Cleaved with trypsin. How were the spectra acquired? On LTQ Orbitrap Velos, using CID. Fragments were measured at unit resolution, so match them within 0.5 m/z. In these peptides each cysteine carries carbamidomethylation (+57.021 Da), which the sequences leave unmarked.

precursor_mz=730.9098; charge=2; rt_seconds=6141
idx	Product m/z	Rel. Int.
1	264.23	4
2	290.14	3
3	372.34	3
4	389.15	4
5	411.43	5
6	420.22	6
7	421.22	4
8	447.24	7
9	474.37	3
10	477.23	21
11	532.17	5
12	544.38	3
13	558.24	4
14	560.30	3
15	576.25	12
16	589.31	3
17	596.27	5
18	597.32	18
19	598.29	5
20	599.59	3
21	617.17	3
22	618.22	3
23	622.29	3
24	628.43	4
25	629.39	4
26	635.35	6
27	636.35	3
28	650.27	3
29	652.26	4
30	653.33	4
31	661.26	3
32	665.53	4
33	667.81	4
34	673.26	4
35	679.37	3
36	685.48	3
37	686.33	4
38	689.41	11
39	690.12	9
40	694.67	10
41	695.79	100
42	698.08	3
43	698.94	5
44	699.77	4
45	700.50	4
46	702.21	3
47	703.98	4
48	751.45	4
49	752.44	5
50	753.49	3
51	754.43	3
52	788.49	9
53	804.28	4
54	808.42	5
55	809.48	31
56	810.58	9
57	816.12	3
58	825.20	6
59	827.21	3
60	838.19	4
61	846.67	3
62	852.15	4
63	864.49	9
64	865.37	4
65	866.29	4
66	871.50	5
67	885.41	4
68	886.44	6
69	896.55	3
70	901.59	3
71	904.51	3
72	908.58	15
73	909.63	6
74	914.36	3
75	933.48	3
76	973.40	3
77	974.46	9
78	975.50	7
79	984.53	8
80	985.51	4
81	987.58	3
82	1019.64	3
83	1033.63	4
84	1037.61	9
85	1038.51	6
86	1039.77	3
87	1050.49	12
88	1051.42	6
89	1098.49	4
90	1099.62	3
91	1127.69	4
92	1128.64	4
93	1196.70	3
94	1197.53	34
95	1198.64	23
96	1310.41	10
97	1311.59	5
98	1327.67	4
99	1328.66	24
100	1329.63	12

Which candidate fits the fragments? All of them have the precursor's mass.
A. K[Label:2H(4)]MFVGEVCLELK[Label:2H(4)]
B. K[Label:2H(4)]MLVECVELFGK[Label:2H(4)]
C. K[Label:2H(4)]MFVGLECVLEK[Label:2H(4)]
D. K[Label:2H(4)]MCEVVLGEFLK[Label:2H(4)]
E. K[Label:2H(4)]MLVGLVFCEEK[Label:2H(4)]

Choice D, K[Label:2H(4)]MCEVVLGEFLK[Label:2H(4)]. b and y ions matched to peaks: 7 for A, 8 for B, 9 for C, 14 for D and 7 for E.

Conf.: 99%
Peak annotations:
y5	597.32
y7	809.48
y8	908.58
y9	1037.61
y11	1328.66
b5	652.26
b6	751.45
b7	864.49
b9	1050.49
y9-H2O	1019.64
b5-NH3	635.35
b8-NH3	904.51
y10 or b10	1197.53
y5 isotope	598.29
b5-NH3 isotope	636.35
y7 isotope	810.58
b7 isotope	865.37
y8 isotope	909.63
y9 isotope	1038.51
b9 isotope	1051.42
y11 isotope	1329.63